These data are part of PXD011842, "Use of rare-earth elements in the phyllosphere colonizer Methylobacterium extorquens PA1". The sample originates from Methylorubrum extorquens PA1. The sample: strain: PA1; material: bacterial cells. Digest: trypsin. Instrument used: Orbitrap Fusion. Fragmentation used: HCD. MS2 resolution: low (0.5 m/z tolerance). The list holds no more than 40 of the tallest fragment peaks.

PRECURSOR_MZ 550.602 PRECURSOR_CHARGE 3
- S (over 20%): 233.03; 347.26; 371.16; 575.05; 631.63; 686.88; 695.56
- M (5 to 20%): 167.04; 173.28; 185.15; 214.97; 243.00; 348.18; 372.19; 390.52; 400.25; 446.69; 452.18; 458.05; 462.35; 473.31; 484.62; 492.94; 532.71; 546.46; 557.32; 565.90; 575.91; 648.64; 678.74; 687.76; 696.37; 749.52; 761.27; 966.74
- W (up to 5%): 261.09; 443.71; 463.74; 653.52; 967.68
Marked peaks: 347.26 y3+ +TAR, 462.35 y4+ +D, 648.64 y6+ +VS, 749.52 y7+ +T, 546.46 y10++ +RGE, 575.05 y11++ +G, 631.63 y12++ +L, 695.56 y13++ +Q, 761.27 y14++ +M, 261.09 b2+ +EM, 565.90 y11-H2O++, 371.16 b3-H2O+, 492.94 b9-H2O++, 233.03 a2+, 372.19 b3-H2O+ iso1
Best candidate: EMQLGRGETVSDTAR, 99%
Elemental formula: C65H112N22O26S
Matched intensity: 66%
Cleavages seen: 9 of 14
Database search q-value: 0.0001